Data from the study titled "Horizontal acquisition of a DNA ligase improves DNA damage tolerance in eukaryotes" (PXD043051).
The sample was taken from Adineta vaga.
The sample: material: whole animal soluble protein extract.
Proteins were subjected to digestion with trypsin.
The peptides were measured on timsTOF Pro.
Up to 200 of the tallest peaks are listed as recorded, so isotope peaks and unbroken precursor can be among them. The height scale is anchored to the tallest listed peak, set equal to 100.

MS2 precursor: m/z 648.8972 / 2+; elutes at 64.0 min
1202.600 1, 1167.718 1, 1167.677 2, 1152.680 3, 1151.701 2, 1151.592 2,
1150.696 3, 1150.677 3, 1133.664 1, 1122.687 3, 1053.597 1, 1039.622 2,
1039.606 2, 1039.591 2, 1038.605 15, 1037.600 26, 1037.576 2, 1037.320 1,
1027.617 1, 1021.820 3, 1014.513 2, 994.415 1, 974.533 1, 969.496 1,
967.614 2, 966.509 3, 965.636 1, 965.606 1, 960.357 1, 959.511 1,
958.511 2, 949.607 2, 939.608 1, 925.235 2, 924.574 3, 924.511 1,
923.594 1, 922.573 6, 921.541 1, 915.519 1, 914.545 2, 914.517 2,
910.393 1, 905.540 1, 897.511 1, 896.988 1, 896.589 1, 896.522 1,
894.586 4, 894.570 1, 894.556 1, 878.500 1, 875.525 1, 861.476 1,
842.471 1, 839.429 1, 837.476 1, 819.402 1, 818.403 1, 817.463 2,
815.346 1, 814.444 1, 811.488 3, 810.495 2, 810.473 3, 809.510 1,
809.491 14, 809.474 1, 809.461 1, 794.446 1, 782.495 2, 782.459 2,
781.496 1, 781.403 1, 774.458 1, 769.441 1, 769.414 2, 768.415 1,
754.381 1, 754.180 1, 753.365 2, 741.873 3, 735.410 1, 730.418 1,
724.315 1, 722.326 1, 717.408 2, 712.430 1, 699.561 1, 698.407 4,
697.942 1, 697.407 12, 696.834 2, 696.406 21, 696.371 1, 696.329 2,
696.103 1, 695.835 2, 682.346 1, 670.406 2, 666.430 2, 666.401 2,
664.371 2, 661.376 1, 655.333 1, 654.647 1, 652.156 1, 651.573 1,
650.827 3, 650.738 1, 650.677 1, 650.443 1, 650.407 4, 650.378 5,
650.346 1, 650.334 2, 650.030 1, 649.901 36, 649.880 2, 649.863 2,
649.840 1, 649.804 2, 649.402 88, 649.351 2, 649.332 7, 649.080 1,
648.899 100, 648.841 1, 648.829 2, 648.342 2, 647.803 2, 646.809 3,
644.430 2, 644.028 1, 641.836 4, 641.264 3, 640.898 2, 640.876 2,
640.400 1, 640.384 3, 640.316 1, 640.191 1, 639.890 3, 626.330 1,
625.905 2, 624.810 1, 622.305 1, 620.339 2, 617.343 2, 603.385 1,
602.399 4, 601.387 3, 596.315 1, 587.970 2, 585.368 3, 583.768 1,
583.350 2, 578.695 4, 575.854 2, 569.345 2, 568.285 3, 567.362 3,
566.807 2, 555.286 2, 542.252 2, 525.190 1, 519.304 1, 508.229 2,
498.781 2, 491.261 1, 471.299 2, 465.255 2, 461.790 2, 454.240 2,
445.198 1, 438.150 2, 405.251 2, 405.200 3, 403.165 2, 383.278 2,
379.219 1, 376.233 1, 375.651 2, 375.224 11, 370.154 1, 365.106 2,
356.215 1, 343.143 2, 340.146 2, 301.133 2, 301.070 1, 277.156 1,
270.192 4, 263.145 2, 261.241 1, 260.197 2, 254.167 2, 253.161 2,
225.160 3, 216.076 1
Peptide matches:
1. IRLPSELIDLK [about even]
2. LRLPSELIDLK [about even]
The sequence fits with Ile and with Leu.
Observed mass: 1295.780 Da
Peak annotations, assuming the first: 260.197 y2, 375.224 y3, 601.387 y5, 817.463 y7, 914.517 y8, 1027.617 y9, 270.192 b2, 383.278 b3, 567.362 b5, 696.406 b6, 809.491 b7, 405.251 b7++, 922.573 b8, 461.790 b8++, 1037.600 b9, 519.304 b9++, 1150.677 b10, 575.854 b10++, 712.430 y6-H2O, 583.350 y10-H2O++, 905.540 b8-NH3, 1133.664 b10-NH3, 781.496 a7, 1122.687 a10, 639.890 precursor-H2O++, 640.384 precursor-NH3++, 648.899 precursor++, 655.333 int PSELID, 697.407 b6 13C, 698.407 b6 13C2, 810.495 b7 13C, 915.519 y8 13C, 1038.605 b9 13C, 1039.606 b9 13C2